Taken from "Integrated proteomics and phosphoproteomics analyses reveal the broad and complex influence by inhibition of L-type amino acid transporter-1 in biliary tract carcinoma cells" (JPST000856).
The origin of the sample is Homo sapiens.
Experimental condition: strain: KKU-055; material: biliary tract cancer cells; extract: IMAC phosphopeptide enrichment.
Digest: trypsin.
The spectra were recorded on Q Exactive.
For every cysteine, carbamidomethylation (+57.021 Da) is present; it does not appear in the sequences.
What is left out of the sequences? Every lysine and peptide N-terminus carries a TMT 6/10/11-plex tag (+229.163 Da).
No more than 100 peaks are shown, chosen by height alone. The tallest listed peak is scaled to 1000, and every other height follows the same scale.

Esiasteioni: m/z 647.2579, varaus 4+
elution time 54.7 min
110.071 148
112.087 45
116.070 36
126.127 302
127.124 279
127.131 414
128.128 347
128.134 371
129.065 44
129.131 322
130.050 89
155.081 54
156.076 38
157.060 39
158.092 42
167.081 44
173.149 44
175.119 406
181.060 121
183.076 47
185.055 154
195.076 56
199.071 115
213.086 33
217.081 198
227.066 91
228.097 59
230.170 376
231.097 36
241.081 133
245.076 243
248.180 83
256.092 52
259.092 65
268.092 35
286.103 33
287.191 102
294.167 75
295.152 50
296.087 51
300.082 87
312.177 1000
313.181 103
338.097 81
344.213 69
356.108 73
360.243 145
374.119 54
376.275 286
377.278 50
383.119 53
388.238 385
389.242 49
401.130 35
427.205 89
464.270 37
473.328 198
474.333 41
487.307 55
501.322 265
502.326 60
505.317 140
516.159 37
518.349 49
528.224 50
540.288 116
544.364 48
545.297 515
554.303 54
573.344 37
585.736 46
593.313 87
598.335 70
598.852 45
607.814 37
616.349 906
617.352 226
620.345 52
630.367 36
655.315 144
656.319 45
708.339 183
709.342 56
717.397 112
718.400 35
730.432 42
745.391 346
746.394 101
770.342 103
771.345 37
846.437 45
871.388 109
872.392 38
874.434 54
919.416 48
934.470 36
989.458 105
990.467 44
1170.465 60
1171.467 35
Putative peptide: GTLDEEDEEADS(+79.97)DTDDIDHR
Confidence: 99%
Alternatives: none found
Formula: C96[13C]4H154N26[15N]O51P
Theoretical neutral mass: 2585.0129 Da
Backbone bonds with an ion: 14 of 19
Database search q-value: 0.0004
Observed mass: 2585.002 Da
Residues whose order the peaks leave open: E8-D13
Annotation: 312.177: y2+ | 616.349: b4+ | 127.131: reporter | 175.119: y1+ | 388.238: b2+ | 230.170: tag ion | 128.134: reporter | 128.128: reporter | 745.391: b5+ | 129.131: reporter | 126.127: reporter | 127.124: reporter | 501.322: b3+ | 245.076: int(DE) | 617.352: b4+ isotope | 473.328: a3+ | 217.081: int(DT) | 110.071: H immonium | 360.243: a2+ | 655.315: y5+ | 241.081: int(EE-H2O) | 540.288: y4+ | 199.071: int(DT-H2O) | 717.397: a5+ | 871.388: y7+ | 989.458: b7+ | 313.181: y2+ isotope | 770.342: y6+ | 287.191: b1+ | 746.394: b5+ isotope | 227.066: int(DE-H2O) | 427.205: y3+ | 294.167: y2-H2O+ | 356.108: int(DEE-H2O) | 598.335: b4-H2O+ | 259.092: int(EE) | 1170.465: y10-H3PO4+ | 502.326: b3+ isotope | 374.119: int(DEE) | 874.434: b6+ | 295.152: y2-NH3+ | 528.224: y9-H3PO4++ | 389.242: b2+ isotope | 585.736: y10-H3PO4++ | 656.319: y5+ isotope | 112.087: R-NH3 immonium | 846.437: a6+ | 990.467: b7+ isotope | 158.092: y1-NH3+ | 474.333: a3+ isotope | 872.392: y7+ isotope | 771.345: y6+ isotope | 231.097: int(EE-CO) | 1171.467: y10-H3PO4+ isotope | 718.400: a5+ isotope